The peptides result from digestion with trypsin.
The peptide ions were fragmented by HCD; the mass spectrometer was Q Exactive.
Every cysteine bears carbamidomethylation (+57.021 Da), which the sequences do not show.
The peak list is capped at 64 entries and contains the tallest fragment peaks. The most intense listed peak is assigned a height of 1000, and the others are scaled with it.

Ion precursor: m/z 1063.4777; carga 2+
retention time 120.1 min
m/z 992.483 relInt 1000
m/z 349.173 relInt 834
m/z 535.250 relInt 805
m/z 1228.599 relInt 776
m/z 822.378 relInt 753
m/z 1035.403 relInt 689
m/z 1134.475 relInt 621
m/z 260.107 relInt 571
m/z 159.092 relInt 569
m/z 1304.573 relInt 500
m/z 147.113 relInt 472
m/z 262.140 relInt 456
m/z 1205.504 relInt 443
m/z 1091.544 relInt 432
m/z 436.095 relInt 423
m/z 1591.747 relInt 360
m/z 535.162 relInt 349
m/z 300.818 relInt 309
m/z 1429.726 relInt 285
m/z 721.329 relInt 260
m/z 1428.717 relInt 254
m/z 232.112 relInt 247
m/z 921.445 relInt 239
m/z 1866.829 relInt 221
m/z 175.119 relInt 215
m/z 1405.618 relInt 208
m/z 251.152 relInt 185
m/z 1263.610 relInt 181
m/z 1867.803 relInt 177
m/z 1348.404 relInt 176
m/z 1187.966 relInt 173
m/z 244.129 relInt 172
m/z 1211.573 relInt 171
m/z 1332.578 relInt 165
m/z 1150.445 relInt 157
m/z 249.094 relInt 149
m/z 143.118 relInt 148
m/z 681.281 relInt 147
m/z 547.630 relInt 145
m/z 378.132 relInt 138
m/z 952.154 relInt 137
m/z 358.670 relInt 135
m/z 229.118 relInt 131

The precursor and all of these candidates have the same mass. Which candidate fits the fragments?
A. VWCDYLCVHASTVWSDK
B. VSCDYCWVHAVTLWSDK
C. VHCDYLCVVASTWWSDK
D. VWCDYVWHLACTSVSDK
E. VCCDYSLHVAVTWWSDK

VCCDYSLHVAVTWWSDK, candidate E. b and y ions matched to peaks: 5 for A, 4 for B, 8 for C, 3 for D and 19 for E.

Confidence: confident
Labelled peaks:
* 147.113 = y1
* 159.092 = W immonium
* 232.112 = a2
* 244.129 = y2-H2O
* 251.152 = internal-LH
* 260.107 = b2
* 262.140 = y2
* 349.173 = y3
* 436.095 = internal-CCD
* 535.162 = b4
* 535.250 = y4
* 721.329 = y5
* 822.378 = y6
* 921.445 = y7
* 992.483 = y8
* 1035.403 = b8
* 1091.544 = y9
* 1134.475 = b9
* 1205.504 = b10
* 1211.573 = y10-NH3
* 1228.599 = y10
* 1304.573 = b11
* 1405.618 = b12
* 1428.717 = y12
* 1429.726 = y12 13C
* 1866.829 = y15